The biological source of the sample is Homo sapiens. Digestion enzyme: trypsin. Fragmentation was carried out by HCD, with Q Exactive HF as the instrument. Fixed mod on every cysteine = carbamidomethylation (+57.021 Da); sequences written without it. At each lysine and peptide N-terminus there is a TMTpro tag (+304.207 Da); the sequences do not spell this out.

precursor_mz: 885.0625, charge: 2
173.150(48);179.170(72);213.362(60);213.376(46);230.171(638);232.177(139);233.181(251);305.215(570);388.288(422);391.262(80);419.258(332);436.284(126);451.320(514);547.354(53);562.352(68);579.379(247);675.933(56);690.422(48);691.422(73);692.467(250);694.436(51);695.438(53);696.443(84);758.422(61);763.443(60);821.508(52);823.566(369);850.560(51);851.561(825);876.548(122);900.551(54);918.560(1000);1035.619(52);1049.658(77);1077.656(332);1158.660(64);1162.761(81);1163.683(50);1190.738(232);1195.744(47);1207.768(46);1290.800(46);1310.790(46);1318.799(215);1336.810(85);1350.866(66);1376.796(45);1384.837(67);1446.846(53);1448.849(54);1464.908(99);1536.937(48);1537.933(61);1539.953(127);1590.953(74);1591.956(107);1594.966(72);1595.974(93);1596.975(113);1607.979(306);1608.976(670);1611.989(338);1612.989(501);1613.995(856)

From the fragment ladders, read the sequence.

The precursor sits at m/z 885.0625 with charge 2+, so the neutral mass is 1768.110 Da.

y ladder (C-terminus first), start = water + proton (19.018):
y1 451.320: +432.302 = K(+304.21)
y2 579.379: +128.059 = Q
y3 692.467: +113.088 = L/I
y4 821.508: +129.041 = E
y5 918.560: +97.052 = P
y6 1350.866: +432.306 = K(+304.21)
How far from the last y ion to MH+? 418.25 = N with the terminal +304.21

b ladder (N-terminus first), start = proton (1.007):
b1 419.258: +418.251 = N with the terminal +304.21
b2 851.561: +432.303 = K(+304.21)
b4 1077.656: +226.095 = possibly E + P (order not shown)
b5 1190.738: +113.082 = L/I
b6 1318.799: +128.061 = Q
The whole peptide (MH+ - H2O) lies 432.31 above the last b ion, matching K(+304.21)

The matched sequence, NKPELQK, has a theoretical mass of 1768.103 Da. Note that the steps do not separate L from I.

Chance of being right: 0.99
Matched peaks: y(1) (451.320); y(2) (579.379); y(3) (692.467); y(4) (821.508); y(5) (918.560); y(6) (1350.866); y(6)(2+) (675.933); b(1) (419.258); b(2) (851.561); b(4) (1077.656); b(5) (1190.738); b(6) (1318.799); y(2)-17 (562.352); y(5)-18 (900.551); a(1) (391.262); a(2) (823.566); a(4) (1049.658); a(6) (1290.800); p-17(2+) (876.548); tag ion (305.215)